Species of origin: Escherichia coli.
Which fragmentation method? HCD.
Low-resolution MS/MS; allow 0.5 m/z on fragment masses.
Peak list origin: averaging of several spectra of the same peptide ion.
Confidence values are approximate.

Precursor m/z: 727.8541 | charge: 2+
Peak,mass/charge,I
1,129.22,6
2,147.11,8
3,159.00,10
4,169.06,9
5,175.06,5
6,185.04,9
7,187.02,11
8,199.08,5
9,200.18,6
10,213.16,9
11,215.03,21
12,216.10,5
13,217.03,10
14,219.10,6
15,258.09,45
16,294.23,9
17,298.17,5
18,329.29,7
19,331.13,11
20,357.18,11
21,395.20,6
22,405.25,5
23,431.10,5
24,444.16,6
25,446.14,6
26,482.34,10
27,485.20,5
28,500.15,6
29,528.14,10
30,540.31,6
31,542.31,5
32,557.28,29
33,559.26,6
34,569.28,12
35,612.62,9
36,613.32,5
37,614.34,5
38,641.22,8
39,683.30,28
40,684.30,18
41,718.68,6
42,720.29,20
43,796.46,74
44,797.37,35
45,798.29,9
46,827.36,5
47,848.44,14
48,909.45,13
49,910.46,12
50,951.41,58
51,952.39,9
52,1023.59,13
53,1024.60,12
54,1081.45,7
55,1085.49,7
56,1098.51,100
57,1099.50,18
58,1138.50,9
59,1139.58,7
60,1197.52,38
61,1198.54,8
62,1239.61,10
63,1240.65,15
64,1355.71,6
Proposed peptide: VDTDNILN(deam)SSTFK (leaning, 70%); VDTDN(deam)ILNSSTFK (doubtful, 30%)
The doubt is over which residue is modified.
Source protein: C4-dicarboxylate transporter DcuA (dcuA, P0ABN5) | Residues: 279-291 | Protein's organism: Escherichia coli
Explained peaks under the best match: 797.37: y7; 215.03: b2; 684.30: y6; 1240.65: y11; 910.46: y8; 569.28: y5; 187.02: a2; 528.14: b5-NH3; 482.34: y4; 798.29: y7 isotope; 294.23: y2; 641.22: b6-NH3; 147.11: y1; 129.22: y1-H2O; 395.20: y3; 1355.71: y12; 431.10: b4; 298.17: b3-H2O